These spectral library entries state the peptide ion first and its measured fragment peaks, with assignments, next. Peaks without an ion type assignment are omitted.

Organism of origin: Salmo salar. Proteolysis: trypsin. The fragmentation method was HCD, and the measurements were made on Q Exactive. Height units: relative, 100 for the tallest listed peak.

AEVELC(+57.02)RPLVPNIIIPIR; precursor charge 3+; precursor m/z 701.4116
1244.811=8 = y11
1167.623=30 = b10
1139.626=24 = a10
1068.550=11 = b9
1040.559=6 = a9
951.575=32 = y16 2+
935.607=63 = y8
902.040=45 = y15 2+
858.408=7 = b7
837.521=35 = y14 2+
780.976=30 = y13 2+
724.509=32 = y6
611.425=71 = y5
498.341=49 = y4
468.307=31 = y8 2+
438.272=11 = internal PNII
429.198=7 = b4
385.257=45 = y3
368.230=18 = y3-NH3
325.188=34 = internal PNI
300.156=18 = b3
229.119=19 = internal EV
212.104=84 = internal PN
211.145=13 = internal PL
201.123=11 = internal EV-CO
201.088=100 = b2
184.108=9 = internal PN-CO
183.150=12 = internal PL-CO
175.119=28 = y1
173.093=59 = a2
102.056=17 = immonium E
Reliability: 99%

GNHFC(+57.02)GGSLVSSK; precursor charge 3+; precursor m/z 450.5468
533.328=7 = y5
420.244=22 = y4
321.176=33 = y3
309.131=8 = b3
291.118=6 = b3-H2O
234.145=15 = y2
201.123=6 = internal SL
173.129=12 = internal SL-CO
147.113=26 = y1
133.044=5 = immonium C(cam)
130.086=15 = y1-NH3
129.102=68 = y1-H2O
120.081=31 = immonium F
110.072=100 = immonium H
Reliability: 99%

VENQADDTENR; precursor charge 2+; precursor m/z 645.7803
820.343=65 = y7
749.302=47 = y6
634.274=44 = y5
519.252=56 = y4
289.163=39 = y2
243.109=39 = internal NQ
229.118=81 = b2
201.124=100 = a2
Reliability: 99%

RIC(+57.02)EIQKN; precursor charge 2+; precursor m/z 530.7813
800.407=91 = b6
783.377=7 = b6-NH3
772.413=40 = a6
672.349=74 = b5
644.352=30 = a5
559.265=100 = b4
542.240=7 = b4-NH3
522.270=31 = prec-NH3 2+
430.222=13 = b3
372.189=9 = y3-NH3
371.202=7 = y3-H2O
270.193=8 = b2
261.156=37 = y2
244.129=13 = y2-NH3
133.061=20 = y1
102.056=8 = immonium E
101.071=24 = immonium Q
Reliability: 99%